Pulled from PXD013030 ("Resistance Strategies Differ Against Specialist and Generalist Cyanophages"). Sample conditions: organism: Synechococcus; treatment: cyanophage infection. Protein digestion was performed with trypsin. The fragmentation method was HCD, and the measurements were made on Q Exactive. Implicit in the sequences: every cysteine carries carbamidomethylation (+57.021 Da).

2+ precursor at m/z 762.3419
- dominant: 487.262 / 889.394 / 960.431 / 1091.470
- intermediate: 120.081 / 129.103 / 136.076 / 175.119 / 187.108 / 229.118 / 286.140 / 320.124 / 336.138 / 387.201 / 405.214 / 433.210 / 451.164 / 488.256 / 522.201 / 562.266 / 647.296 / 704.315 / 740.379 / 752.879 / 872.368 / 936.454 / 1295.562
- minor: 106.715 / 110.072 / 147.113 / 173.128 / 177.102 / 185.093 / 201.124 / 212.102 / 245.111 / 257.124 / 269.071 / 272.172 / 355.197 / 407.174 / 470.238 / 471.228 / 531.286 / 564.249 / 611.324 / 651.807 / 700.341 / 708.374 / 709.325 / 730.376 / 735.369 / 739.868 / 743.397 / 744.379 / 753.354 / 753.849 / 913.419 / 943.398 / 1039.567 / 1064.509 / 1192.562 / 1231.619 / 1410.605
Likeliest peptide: IDGFMAQGGCPNTR 99%
Modifications: only the fixed ones; Chemical formula: C62H98N20O21S2; Calculated mass: 1522.6657 Da; Matched intensity: 63%; Cleavages seen: 9 of 13; Cleavage: one end was not made by the enzyme
Matched peaks: 175.119 (y1+), 487.262 (y4+), 647.296 (y5+), 704.315 (y6+), 889.394 (y8+), 960.431 (y9+), 1091.470 (y10+), 1295.562 (y12+), 229.118 (b2+), 286.140 (b3+), 433.210 (b4+), 564.249 (b5+), 470.238 (y4-NH3+), 872.368 (y8-NH3+), 943.398 (y9-NH3+), 201.124 (a2+), 405.214 (a4+), 212.102 (int PN), 257.124 (int AQG), 320.124 (int DGF), 336.138 (int GFM), 407.174 (int GFMA), 451.164 (int DGFM), 120.081 (immonium F)